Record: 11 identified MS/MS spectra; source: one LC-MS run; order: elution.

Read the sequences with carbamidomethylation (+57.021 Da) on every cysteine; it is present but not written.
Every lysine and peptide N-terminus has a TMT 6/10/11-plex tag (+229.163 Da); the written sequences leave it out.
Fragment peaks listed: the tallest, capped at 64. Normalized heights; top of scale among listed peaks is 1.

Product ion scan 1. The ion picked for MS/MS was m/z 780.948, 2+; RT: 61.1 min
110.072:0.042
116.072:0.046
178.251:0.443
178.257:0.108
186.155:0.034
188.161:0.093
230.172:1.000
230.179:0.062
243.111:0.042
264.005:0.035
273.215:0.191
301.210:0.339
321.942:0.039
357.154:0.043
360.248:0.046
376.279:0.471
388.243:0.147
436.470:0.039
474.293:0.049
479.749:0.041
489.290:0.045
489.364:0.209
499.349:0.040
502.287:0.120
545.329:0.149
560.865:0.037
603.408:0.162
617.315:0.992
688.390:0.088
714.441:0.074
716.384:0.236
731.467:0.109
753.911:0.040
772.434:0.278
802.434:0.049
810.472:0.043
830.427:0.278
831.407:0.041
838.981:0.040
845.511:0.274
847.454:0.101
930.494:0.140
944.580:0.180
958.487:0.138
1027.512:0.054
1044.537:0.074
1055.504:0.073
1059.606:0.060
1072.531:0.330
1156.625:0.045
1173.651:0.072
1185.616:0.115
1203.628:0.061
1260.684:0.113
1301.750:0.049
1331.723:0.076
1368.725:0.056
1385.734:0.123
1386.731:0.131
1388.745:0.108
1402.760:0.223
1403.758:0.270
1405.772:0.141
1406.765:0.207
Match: ASNDVNQNLK 0.99
Modified residues: only the fixed ones
Formula: C60[13C]8H115N17[15N]2O22
Protein: Polyprenyl synthetase (Dhaf_3361, B8G2M9)
Precursor neutral mass: 1559.881 Da
Peaks accounted for: 230.172 = whole tag, 243.111 = internal NQ, 273.215 = a1, 301.210 = b1, 357.154 = internal NQN, 360.248 = a2, 376.279 = y1, 388.243 = b2, 474.293 = a3, 489.364 = y2, 502.287 = b3, 603.408 = y3, 617.315 = b4, 688.390 = a5, 714.441 = y4-17, 716.384 = b5, 731.467 = y4, 772.434 = parent-17^2, 802.434 = a6, 830.427 = b6, 845.511 = y5, 930.494 = a7, 944.580 = y6, 958.487 = b7, 1044.537 = a8, 1055.504 = b8-17, 1059.606 = y7, 1072.531 = b8, 1156.625 = y8-17, 1173.651 = y8, 1185.616 = b9, 1260.684 = y9

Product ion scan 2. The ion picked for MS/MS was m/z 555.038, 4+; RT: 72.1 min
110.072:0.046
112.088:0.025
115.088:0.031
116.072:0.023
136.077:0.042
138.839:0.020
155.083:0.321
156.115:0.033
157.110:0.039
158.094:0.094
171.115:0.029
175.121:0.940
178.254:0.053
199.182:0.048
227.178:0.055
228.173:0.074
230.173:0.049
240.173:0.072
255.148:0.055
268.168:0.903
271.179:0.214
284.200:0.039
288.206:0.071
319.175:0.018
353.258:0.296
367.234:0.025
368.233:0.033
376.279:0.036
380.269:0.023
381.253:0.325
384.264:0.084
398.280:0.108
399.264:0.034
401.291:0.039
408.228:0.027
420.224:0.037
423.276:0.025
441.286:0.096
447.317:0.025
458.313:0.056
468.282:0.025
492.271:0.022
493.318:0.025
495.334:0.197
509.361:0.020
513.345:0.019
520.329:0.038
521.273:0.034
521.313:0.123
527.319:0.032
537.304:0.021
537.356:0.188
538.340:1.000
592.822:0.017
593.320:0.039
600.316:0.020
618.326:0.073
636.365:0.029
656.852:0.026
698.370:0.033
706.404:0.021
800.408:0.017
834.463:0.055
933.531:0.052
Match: FDTLQVHGGQTADPTTGSR 0.99
Modified residues: only the fixed ones
Formula: C91[13C]4H150N27[15N]O33
Protein: O-acetylhomoserine/O-acetylserine sulfhydrylase (Dhaf_1146, B8G0Z0)
Precursor neutral mass: 2216.123 Da
Peaks accounted for: 110.072 = immonium H, 112.088 = immonium R-17, 157.110 = y1-18, 158.094 = y1-17, 175.121 = y1, 230.173 = whole tag, 319.175 = y3, 420.224 = y4, 492.271 = b2, 521.273 = y5, 592.822 = b9^2, 593.320 = b3, 600.316 = y6-18, 618.326 = y6, 656.852 = b10^2, 698.370 = b11-18^2, 706.404 = b4, 800.408 = b13^2, 834.463 = b5, 933.531 = b6

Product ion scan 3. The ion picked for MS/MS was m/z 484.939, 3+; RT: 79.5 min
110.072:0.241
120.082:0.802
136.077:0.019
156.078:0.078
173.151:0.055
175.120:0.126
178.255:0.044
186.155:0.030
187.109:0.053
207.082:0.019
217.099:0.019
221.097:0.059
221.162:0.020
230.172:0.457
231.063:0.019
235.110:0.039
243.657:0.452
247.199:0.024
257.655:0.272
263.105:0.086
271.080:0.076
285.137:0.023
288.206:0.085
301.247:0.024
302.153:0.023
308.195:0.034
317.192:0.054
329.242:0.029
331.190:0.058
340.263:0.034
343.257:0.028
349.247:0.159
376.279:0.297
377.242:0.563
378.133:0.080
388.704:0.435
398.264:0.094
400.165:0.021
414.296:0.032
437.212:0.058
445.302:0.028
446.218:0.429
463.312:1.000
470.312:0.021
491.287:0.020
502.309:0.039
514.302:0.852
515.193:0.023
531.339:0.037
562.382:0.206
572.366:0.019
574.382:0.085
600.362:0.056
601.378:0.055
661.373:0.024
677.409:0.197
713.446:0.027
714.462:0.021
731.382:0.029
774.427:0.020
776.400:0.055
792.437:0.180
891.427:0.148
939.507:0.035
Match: FHFDDVSK 0.99
Modified residues: only the fixed ones
Formula: C62[13C]8H103N13[15N]2O18
Protein: Reductive dehalogenase (Dhaf_0696, B8FVX4)
Precursor neutral mass: 1451.795 Da
Peaks accounted for: 110.072 = immonium H, 120.082 = immonium F, 187.109 = internal VS, 230.172 = whole tag, 231.063 = internal DD, 235.110 = internal FD-28, 257.655 = b2^2, 263.105 = internal FD, 285.137 = internal HF, 331.190 = b3^2, 349.247 = a1, 376.279 = y1, 377.242 = b1, 378.133 = internal FDD, 388.704 = b4^2, 400.165 = internal HFD, 437.212 = b5-18^2, 445.302 = y2-18, 446.218 = b5^2, 463.312 = y2, 514.302 = b2, 515.193 = internal HFDD, 562.382 = y3, 661.373 = b3, 677.409 = y4, 774.427 = y5-18, 776.400 = b4, 792.437 = y5, 891.427 = b5, 939.507 = y6

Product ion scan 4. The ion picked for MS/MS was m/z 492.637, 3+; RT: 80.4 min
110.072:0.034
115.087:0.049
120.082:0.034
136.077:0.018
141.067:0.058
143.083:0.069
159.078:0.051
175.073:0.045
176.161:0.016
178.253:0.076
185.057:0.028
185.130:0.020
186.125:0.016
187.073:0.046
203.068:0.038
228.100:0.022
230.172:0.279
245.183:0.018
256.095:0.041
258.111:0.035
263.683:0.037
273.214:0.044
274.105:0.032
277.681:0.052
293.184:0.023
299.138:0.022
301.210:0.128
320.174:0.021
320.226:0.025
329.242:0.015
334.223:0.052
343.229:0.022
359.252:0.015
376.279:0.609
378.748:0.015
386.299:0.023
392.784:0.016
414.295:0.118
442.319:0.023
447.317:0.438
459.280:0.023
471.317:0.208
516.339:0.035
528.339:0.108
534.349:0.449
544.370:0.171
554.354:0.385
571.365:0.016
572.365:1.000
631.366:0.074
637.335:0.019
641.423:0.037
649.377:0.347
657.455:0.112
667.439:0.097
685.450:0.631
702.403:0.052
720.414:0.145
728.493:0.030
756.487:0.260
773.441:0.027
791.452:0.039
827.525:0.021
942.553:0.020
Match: ALGTLAADSAK 0.99
Modified residues: only the fixed ones
Formula: C59[13C]8H116N14[15N]2O20
Protein: Methyl-accepting chemotaxis sensory transducer (Dhaf_4543, B8FWP6)
Precursor neutral mass: 1474.889 Da
Peaks accounted for: 115.087 = internal AA-28, 141.067 = internal GT-18, 143.083 = internal AA, 159.078 = internal GT, 175.073 = internal DS-28, 185.057 = internal DS-18, 185.130 = internal LA, 187.073 = internal AD, 203.068 = internal DS, 230.172 = whole tag, 256.095 = internal ADS-18, 258.111 = internal AAD, 273.214 = a1, 274.105 = internal ADS, 301.210 = b1, 359.252 = y1-17, 376.279 = y1, 386.299 = a2, 414.295 = b2, 447.317 = y2, 471.317 = b3, 516.339 = y3-18, 534.349 = y3, 544.370 = a4, 554.354 = b4-18, 572.365 = b4, 631.366 = y4-18, 649.377 = y4, 657.455 = a5, 667.439 = b5-18, 685.450 = b5, 702.403 = y5-18, 720.414 = y5, 728.493 = a6, 756.487 = b6, 773.441 = y6-18, 791.452 = y6, 827.525 = b7, 942.553 = b8

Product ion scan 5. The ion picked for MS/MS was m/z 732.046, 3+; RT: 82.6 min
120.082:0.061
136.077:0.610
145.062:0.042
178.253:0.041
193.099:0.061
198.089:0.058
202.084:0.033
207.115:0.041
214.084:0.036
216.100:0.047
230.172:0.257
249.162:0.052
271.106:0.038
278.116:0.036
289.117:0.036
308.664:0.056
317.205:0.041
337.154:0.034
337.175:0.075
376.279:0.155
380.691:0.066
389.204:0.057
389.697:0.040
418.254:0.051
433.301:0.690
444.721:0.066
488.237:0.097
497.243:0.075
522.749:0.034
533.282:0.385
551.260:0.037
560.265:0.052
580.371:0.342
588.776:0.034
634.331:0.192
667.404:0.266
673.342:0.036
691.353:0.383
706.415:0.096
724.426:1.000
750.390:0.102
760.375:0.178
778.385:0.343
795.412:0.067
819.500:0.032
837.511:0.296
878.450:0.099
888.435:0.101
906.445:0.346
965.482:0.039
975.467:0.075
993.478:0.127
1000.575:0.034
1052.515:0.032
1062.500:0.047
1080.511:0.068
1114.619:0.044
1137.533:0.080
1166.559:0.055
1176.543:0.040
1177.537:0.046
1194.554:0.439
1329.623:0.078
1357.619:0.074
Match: STDTGSQSSGGYLGSFGK 0.99
Modified residues: only the fixed ones
Formula: C88[13C]8H150N22[15N]2O34
Protein: peptidylprolyl isomerase (Dhaf_0132, B8FZB8)
Precursor neutral mass: 2193.116 Da
Peaks accounted for: 120.082 = immonium F, 136.077 = immonium Y, 145.062 = internal GS, 198.089 = internal SQ-18, 202.084 = internal SGG, 216.100 = internal SQ, 230.172 = whole tag, 278.116 = internal GGY, 289.117 = internal SSGG, 317.205 = b1, 376.279 = y1, 418.254 = b2, 433.301 = y2, 533.282 = b3, 580.371 = y3, 634.331 = b4, 667.404 = y4, 673.342 = b5-18, 691.353 = b5, 706.415 = y5-18, 724.426 = y5, 750.390 = a6, 760.375 = b6-18, 778.385 = b6, 819.500 = y6-18, 837.511 = y6, 878.450 = a7, 888.435 = b7-18, 906.445 = b7, 965.482 = a8, 975.467 = b8-18, 993.478 = b8, 1000.575 = y7, 1052.515 = a9, 1062.500 = b9-18, 1080.511 = b9, 1114.619 = y9, 1137.533 = b10, 1166.559 = a11, 1176.543 = b11-18, 1177.537 = b11-17, 1194.554 = b11, 1329.623 = a12, 1357.619 = b12

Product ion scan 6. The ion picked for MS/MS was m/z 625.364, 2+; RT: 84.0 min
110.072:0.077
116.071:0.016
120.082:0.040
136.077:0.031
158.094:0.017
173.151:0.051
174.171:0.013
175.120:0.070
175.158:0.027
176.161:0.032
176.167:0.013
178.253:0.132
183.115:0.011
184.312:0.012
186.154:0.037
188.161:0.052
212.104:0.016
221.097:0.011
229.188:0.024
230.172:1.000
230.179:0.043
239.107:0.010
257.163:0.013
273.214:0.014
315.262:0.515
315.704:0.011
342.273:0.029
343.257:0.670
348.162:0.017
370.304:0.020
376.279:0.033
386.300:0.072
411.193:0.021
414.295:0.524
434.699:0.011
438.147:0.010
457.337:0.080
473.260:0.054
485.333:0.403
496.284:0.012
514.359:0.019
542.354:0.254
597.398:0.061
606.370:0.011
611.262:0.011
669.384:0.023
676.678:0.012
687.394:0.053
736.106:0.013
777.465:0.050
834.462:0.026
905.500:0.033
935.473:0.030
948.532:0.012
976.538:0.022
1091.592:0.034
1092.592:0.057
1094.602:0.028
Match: AGDLTFAAVR 0.90
Modified residues: only the fixed ones
Formula: C53[13C]4H93N14[15N]O16
Protein: threonine ammonia-lyase (Dhaf_1079, B8FZR5)
Precursor neutral mass: 1248.713 Da
Peaks accounted for: 120.082 = immonium F, 158.094 = y1-17, 175.120 = y1, 230.172 = whole tag, 257.163 = y2-17, 273.214 = a1, 473.260 = b3, 669.384 = b5-18, 687.394 = b5, 777.465 = y7, 834.462 = b6, 905.500 = b7, 976.538 = b8

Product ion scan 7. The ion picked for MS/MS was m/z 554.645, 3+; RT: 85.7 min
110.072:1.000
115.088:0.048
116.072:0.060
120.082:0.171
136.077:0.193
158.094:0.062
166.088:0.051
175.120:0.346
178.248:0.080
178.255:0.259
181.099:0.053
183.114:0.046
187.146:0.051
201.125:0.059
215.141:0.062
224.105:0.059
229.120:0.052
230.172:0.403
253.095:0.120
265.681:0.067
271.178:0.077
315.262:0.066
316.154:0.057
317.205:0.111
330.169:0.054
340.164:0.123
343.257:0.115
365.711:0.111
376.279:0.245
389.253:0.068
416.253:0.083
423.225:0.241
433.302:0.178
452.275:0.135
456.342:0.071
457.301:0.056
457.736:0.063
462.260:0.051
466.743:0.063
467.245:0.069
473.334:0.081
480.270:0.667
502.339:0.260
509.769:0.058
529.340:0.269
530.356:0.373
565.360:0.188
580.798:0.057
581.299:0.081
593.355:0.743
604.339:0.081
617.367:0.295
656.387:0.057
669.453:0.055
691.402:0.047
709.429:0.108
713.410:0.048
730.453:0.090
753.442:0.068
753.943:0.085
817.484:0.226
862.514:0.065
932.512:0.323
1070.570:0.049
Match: SYLHDSIDLTIR 0.99
Modified residues: only the fixed ones
Formula: C71[13C]4H121N18[15N]O23
Protein: Transcriptional regulator, CdaR (Dhaf_0552, B8FUX3)
Precursor neutral mass: 1660.913 Da
Peaks accounted for: 110.072 = immonium H, 136.077 = immonium Y, 158.094 = y1-17, 175.120 = y1, 183.114 = internal SI-18, 187.146 = internal LT-28, 201.125 = internal SI, 215.141 = internal LT, 229.120 = internal ID, 230.172 = whole tag, 253.095 = internal HD, 271.178 = y2-17, 316.154 = internal DSI, 317.205 = b1, 330.169 = internal DLT, 365.711 = b4^2, 389.253 = y3, 423.225 = b5^2, 452.275 = a2, 457.736 = b6-18^2, 462.260 = b2-18, 466.743 = b6^2, 467.245 = b6^2 13C, 480.270 = b2, 502.339 = y4, 565.360 = a3, 580.798 = b8^2, 581.299 = b8^2 13C, 593.355 = b3, 617.367 = y5, 730.453 = y6, 817.484 = y7, 932.512 = y8

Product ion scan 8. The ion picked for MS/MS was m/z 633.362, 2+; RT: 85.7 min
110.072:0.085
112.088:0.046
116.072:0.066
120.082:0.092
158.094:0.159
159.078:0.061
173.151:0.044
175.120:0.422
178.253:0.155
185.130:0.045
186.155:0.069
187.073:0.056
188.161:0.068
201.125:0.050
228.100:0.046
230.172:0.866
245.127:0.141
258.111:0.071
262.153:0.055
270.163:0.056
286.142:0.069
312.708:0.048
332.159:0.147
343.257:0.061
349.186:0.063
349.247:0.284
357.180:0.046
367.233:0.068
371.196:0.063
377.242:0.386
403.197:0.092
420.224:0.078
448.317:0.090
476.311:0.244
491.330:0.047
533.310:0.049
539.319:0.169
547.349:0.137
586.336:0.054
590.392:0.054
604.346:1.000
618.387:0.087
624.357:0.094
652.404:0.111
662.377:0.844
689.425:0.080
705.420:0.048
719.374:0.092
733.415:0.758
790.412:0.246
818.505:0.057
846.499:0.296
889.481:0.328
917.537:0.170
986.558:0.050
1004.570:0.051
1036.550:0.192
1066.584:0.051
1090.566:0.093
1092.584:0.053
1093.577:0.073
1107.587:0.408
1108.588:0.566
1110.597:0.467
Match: FVADALASSR 0.99
Modified residues: only the fixed ones
Formula: C53[13C]4H93N14[15N]O17
Protein: Glucose-6-phosphate isomerase (pgi, B8G1G1)
Precursor neutral mass: 1264.709 Da
Peaks accounted for: 112.088 = immonium R-17, 120.082 = immonium F, 158.094 = y1-17, 159.078 = internal AS, 175.120 = y1, 185.130 = internal AL, 187.073 = internal AD, 230.172 = whole tag, 245.127 = y2-17, 258.111 = internal ADA, 262.153 = y2, 286.142 = internal VAD, 332.159 = y3-17, 349.186 = y3, 349.247 = a1, 357.180 = internal VADA, 371.196 = internal ADAL, 377.242 = b1, 403.197 = y4-17, 420.224 = y4, 448.317 = a2, 476.311 = b2, 533.310 = y5, 547.349 = b3, 586.336 = y6-18, 604.346 = y6, 624.357 = parent-18^2, 662.377 = b4, 705.420 = a5, 719.374 = y7, 733.415 = b5, 790.412 = y8, 818.505 = a6, 846.499 = b6, 889.481 = y9, 917.537 = b7, 986.558 = b8-18, 1004.570 = b8

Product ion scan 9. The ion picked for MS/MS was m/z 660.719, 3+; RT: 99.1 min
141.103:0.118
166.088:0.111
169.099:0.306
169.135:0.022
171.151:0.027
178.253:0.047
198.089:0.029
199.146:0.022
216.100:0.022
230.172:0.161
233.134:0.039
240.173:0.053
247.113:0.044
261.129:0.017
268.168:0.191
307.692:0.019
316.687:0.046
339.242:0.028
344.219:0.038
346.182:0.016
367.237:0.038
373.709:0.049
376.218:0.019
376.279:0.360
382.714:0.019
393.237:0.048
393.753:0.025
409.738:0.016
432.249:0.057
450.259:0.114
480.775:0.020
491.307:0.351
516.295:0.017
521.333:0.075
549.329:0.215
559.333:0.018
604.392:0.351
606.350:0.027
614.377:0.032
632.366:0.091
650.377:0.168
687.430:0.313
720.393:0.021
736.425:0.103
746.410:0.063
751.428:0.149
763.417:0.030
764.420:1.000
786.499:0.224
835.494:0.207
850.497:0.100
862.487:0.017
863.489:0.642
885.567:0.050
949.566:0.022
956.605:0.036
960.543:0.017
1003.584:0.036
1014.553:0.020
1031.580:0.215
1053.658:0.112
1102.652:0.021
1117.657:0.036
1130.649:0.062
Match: YGVTNVPAVVM[+15.9949]LDK 0.99
Modified residues: oxidation on M11
Formula: C84[13C]8H152N18[15N]2O25S
Protein: FAD-dependent pyridine nucleotide-disulphide oxidoreductase (Dhaf_0851, B8FX28)
Precursor neutral mass: 1979.135 Da
Peaks accounted for: 141.103 = internal PA-28, 169.099 = internal PA, 171.151 = internal VV-28, 198.089 = internal TN-18, 199.146 = internal VV, 216.100 = internal TN, 230.172 = whole tag, 233.134 = internal M[+15.9949]L-28, 247.113 = internal VM[+15.9949], 261.129 = internal M[+15.9949]L, 268.168 = internal VPA, 344.219 = y4-64^2, 346.182 = internal VVM[+15.9949], 367.237 = internal VPAV, 376.218 = y4^2, 376.279 = y1, 393.237 = b1, 432.249 = b2-18, 450.259 = b2, 491.307 = y2, 521.333 = a3, 549.329 = b3, 559.333 = y8^2, 604.392 = y3, 632.366 = b4-18, 650.377 = b4, 687.430 = y4-64, 736.425 = a5, 746.410 = b5-18, 751.428 = y4, 764.420 = b5, 786.499 = y5-64, 835.494 = a6, 850.497 = y5, 863.489 = b6, 885.567 = y6-64, 949.566 = y6, 956.605 = y7-64, 960.543 = b7, 1003.584 = y7-17, 1014.553 = b8-17, 1031.580 = b8, 1053.658 = y8-64, 1102.652 = a9, 1117.657 = y8, 1130.649 = b9

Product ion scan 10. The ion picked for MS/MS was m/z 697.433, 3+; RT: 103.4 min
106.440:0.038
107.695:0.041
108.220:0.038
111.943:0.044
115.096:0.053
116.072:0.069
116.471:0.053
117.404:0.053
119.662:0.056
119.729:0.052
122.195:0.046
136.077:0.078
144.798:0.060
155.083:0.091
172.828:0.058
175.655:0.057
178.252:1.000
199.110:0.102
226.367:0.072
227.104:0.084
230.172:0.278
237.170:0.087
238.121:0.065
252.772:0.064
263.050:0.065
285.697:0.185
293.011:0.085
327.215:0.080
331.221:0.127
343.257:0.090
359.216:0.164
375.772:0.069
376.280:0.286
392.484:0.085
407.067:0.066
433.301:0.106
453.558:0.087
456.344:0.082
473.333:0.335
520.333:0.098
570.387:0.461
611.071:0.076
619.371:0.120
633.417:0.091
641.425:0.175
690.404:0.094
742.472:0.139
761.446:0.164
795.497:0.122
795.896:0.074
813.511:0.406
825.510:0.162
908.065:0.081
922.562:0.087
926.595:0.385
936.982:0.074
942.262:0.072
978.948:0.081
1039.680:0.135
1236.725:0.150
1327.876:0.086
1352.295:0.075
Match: LIGQTALLPEPGTPPK 0.99
Modified residues: only the fixed ones
Formula: C91[13C]8H166N20[15N]2O26
Protein: Gamma-glutamyltransferase (Dhaf_3867, B8FS95)
Precursor neutral mass: 2089.277 Da
Peaks accounted for: 230.172 = whole tag, 237.170 = y2^2, 285.697 = y3^2, 327.215 = y4-18^2, 343.257 = b1, 376.280 = y1, 456.344 = b2, 473.333 = y2, 570.387 = y3, 641.425 = b4, 742.472 = b5, 795.497 = b6-18, 813.511 = b6, 825.510 = y6, 926.595 = b7, 1039.680 = b8

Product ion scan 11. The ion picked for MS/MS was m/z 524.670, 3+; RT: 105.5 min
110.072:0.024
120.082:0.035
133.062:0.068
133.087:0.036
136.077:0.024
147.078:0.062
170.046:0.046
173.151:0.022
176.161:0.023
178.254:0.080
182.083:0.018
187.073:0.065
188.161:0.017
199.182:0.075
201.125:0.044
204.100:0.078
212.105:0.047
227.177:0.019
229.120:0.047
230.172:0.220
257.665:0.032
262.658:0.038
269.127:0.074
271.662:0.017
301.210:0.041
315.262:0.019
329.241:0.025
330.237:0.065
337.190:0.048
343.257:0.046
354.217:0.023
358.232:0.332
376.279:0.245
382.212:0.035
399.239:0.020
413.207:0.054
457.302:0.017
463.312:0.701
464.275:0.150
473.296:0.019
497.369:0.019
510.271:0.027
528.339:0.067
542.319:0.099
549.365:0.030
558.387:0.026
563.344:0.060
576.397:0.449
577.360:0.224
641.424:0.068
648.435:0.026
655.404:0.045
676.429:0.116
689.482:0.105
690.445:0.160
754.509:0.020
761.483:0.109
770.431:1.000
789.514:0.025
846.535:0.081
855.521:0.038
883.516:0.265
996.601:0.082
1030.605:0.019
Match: QPSLDILLSK 0.99
Modified residues: only the fixed ones
Formula: C66[13C]8H128N14[15N]2O20
Protein: DNA-directed RNA polymerase subunit omega (rpoZ, B8FSC1)
Precursor neutral mass: 1570.988 Da
Peaks accounted for: 199.182 = internal IL-28, 201.125 = internal SL, 227.177 = internal IL, 229.120 = internal LD, 230.172 = whole tag, 330.237 = a1, 358.232 = b1, 376.279 = y1, 413.207 = internal PSLD, 463.312 = y2, 542.319 = b3, 558.387 = y3-18, 576.397 = y3, 655.404 = b4, 689.482 = y4, 770.431 = b5, 855.521 = a6, 883.516 = b6, 996.601 = b7

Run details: Source organism: Desulfitobacterium hafniense DCB-2. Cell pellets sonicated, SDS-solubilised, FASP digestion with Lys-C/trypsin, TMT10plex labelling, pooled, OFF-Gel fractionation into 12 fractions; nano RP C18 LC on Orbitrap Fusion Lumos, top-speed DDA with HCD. Sample conditions: strain: DCB-2; material: cells; extract: OFF-Gel peptide fraction; fraction: 04. Peptides were generated by digestion with trypsin. The mass spectrometer used was Orbitrap Fusion Lumos, with HCD as the fragmentation method.